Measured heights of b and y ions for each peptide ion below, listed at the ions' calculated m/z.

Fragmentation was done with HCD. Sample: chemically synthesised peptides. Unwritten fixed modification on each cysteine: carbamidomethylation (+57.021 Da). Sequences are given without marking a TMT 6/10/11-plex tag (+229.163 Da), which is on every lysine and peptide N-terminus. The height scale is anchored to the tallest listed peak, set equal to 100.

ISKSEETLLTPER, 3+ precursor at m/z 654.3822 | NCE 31
175.119 57 y1
343.254 15 b1
394.276 13 b3++
401.214 12 y3
437.792 5 b4++
502.313 25 b5++
566.834 37 b6++
615.346 15 y5
617.358 33 b7++
673.900 84 b8++
728.430 6 y6
730.442 72 b9++
766.430 6 y11++
780.966 100 b10++
809.946 58 y12++
829.478 21 y7
894.014 62 b12++
958.520 17 y8
1174.595 4 y10

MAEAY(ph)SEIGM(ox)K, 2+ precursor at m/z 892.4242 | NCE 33
361.211 100 b1
376.276 66 y1
432.248 65 b2
523.311 7 y2
561.290 77 b3
580.333 28 y3
632.328 30 b4
693.417 11 y4
822.459 3 y5
875.357 15 b5
909.491 5 y6
962.389 6 b6
1091.432 18 b7
1152.521 2 y7
1204.516 13 b8
1223.558 4 y8
1261.537 5 b9
1423.638 2 y10

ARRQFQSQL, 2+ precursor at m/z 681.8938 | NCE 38
132.102 12 y1
260.160 19 y2
301.207 25 b1
347.193 10 y3
371.238 23 b4++
444.772 34 b5++
457.308 16 b2
508.801 43 b6++
531.794 16 y8++
552.317 75 b7++
613.410 25 b3
616.346 100 b8++
906.479 27 y7

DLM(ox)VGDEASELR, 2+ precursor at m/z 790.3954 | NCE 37
175.119 72 y1
288.203 92 y2
345.197 100 b1
417.246 8 y3
458.281 46 b2
504.278 6 y4
575.315 36 y5
605.317 20 b3
704.357 93 y6
761.406 4 b5
819.384 7 y7
876.406 41 y8
975.474 28 y9
1005.476 7 b7
1076.513 4 b8
1122.510 1 y10
1163.545 2 b9
1235.594 3 y11
1292.588 3 b10
1405.672 3 b11

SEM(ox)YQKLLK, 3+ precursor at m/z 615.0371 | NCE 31
317.202 25 b1
376.276 100 y1
446.245 45 b2
480.355 36 y4++
489.360 62 y2
544.384 21 y5++
602.444 47 y3
621.334 35 b6++
625.915 28 y6++
677.876 61 b7++
699.433 26 y7++
763.954 18 y8++
959.702 13 y4
1467.828 16 b8

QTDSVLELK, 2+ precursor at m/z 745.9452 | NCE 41
358.229 59 b1
376.276 72 y1
459.276 17 b2
489.360 65 y2
574.303 100 b3
618.402 41 y3
661.335 58 b4
731.486 39 y4
760.404 58 b5
830.555 11 y5
873.488 40 b6
917.587 35 y6
1002.531 51 b7
1032.614 10 y7
1115.615 15 b8
1133.661 19 y8

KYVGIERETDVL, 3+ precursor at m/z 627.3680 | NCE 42
132.102 21 y1
231.170 21 y2
294.218 56 b1++
375.749 68 b2++
425.284 32 b3++
453.794 100 b4++
510.336 66 b5++
574.858 67 b6++
587.428 21 b1
732.389 16 y6
825.467 19 b10++
849.560 6 b3
906.581 11 b4
974.515 6 y8
1031.537 26 y9
1130.605 14 y10
1293.668 15 y11

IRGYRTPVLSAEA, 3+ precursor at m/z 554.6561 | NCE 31
219.098 11 y2
250.181 7 b2++
290.135 4 y3
438.274 7 b5++
586.859 15 b8++
643.401 22 b9++
686.917 52 b10++
722.435 100 b11++
786.957 89 b12++

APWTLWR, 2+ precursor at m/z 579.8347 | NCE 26
175.119 47 y1
301.207 83 b1
361.198 4 y2
429.735 3 y6++
575.330 3 y4
584.339 5 b3
685.387 17 b4
798.471 57 b5
858.462 100 y6
984.550 29 b6